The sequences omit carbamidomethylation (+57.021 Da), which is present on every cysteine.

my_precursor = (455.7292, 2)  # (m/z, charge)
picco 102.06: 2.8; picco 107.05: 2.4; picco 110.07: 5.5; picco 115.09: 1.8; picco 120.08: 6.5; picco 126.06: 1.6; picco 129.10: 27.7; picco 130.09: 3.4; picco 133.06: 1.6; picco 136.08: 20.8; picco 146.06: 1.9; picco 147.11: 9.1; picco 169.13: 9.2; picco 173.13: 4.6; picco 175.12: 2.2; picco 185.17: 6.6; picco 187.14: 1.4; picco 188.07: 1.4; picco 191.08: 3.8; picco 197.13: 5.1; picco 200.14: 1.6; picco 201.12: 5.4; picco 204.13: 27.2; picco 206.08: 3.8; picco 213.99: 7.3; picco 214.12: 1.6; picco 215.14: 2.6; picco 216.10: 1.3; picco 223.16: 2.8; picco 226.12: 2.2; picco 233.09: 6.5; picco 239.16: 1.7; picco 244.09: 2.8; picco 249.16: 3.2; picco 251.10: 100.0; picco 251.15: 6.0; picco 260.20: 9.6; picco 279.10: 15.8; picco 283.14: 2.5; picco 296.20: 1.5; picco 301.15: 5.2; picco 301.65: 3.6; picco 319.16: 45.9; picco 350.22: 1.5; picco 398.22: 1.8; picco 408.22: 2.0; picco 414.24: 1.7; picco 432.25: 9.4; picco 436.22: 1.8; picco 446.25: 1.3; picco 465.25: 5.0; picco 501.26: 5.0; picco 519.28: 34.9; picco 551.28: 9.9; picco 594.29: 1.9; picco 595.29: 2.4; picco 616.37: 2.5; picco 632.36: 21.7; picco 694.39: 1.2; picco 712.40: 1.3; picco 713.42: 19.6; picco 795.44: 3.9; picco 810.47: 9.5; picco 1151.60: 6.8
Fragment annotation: y1 +K (147.11), y2 +G (204.13), y3 +N[+0.9840] (319.16), y4 +I (432.25), y5 +S (519.28), y6 +I (632.36), b2 +DY (279.10), y1-H2O (129.10), y1-NH3 (130.09), y3-H2O (301.15), y4-H2O (414.24), y5-H2O (501.26), a2 (251.10), internal IS-CO (173.13), internal IS (201.12), Y immonium (136.08)
Putative IDs:
  DYISIN[+0.9840]GK [high, 99%]
Elemental formula: C40H63N9O15 | Calculated mass: 909.4444 Da | Error: -0.6 ppm | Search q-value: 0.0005 | Order taken from the database: D1-Y2

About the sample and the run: The digest was prepared with trypsin. MS used: Q Exactive HF-X. Fragment peaks have been charge-reduced to 1+ wherever their charge could be determined.